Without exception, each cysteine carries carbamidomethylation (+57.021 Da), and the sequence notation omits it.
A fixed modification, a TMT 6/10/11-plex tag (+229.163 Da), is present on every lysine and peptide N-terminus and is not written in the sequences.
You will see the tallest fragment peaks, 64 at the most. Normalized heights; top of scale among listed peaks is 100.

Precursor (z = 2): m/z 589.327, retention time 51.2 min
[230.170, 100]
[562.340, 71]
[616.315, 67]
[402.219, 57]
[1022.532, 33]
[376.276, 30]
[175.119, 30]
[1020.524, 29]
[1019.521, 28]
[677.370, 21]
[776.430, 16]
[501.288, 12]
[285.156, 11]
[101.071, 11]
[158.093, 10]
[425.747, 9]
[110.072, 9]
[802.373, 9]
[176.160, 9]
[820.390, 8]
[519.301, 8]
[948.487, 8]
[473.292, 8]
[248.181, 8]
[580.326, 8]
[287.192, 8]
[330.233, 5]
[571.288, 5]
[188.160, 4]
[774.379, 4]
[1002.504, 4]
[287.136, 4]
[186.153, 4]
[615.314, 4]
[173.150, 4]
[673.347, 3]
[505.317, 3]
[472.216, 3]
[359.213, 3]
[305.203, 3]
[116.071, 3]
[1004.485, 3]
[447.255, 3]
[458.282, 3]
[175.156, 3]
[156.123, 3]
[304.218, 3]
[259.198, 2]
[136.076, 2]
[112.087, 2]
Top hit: GDVN(deam)GEK, 0.99
Modified residues: deamidation on N4; Intensity explained: 60%; Cleavages seen: 6 of 6; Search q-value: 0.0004; Precursor neutral mass: 1176.639 Da; Stretches of unproven order: none
Fragment ions: 230.170 cleaved tag, 259.198 a1+, 287.192 b1+, 376.276 y1+, 402.219 b2+, 473.292 a3+, 501.288 b3+, 505.317 y2+, 562.340 y3+, 580.326 prec-H2O++, 616.315 b4+, 677.370 y4+, 774.379 a6+, 776.430 y5+, 802.373 b6+

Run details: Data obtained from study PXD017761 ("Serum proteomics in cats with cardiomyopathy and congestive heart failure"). Sampled organism(s): Felis catus. Sample details: material: serum. Digestion protease: trypsin. The instrument was Q Exactive.